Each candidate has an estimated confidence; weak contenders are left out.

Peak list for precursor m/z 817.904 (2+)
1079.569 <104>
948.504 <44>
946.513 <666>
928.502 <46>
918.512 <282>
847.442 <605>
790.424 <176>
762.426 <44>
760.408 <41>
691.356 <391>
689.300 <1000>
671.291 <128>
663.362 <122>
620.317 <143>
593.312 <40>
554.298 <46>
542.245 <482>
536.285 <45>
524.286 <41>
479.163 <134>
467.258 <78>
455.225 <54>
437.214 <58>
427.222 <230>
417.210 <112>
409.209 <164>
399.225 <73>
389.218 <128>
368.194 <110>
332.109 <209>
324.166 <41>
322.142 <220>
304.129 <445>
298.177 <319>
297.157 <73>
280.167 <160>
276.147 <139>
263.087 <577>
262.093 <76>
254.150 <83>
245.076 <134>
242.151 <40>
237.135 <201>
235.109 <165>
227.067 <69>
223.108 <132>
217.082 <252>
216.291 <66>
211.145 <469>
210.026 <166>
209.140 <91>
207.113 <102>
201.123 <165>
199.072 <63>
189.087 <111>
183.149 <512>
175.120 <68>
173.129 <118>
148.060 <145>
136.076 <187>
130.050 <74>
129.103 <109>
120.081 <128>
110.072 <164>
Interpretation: HVSPAGAAVGVPLSEDE
Estimated probability: 0.99
Chemical formula: C70H111N19O26 | Intensity explained: 74% | Backbone bonds with an ion: 10 of 16 | Protein: Bifunctional purine biosynthesis protein ATIC (Atic, Q9CWJ9) | Location: 267-283 | Organism: Mus musculus | Peptide ends: one end was not made by the enzyme | Residues the ladder does not order: H1-V2, P4-A7, P12-L13, S14-E15
Peak annotations:
imm. H 110.072
y1-18 130.050
y1 148.060
int. LS-28 173.129
int. PL-28 183.149
int. SE-28 189.087
int. SE-18 199.072
int. LS 201.123
a2 209.140
int. PL 211.145
int. SE 217.082
b2 237.135
int. AAV 242.151
y2-18 245.076
int. GVP 254.150
y2 263.087
int. PLS-18 280.167
int. PAGA 297.157
int. PLS 298.177
b3 324.166
int. SED 332.109
int. PAGAA 368.194
int. PLSE 427.222
int. PAGAAV 467.258
y4 479.163
int. PLSED 542.245
b7 620.317
a8 663.362
y6-18 671.291
y6 689.300
b8 691.356
a9 762.426
b9 790.424
b10 847.442
a11 918.512
b11-18 928.502
b11 946.513

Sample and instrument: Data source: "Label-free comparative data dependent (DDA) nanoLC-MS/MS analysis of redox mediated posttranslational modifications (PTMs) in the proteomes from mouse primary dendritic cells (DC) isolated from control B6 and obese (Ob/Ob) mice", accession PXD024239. The specimen is from Mus musculus. The study asks whether obesity and type 2 diabetes-like metabolic conditions increase glycation, glycoxidation and carbonylation of proteins in antigen presenting cells. Dendritic cells were isolated from leptin-deficient Ob/Ob mice and age-matched C57BL/6 controls in biological triplicates, and label-free bottom-up proteomics mapped redox-mediated post-translational modifications. enzyme=trypsin. Note that the instrument was Q Exactive HF.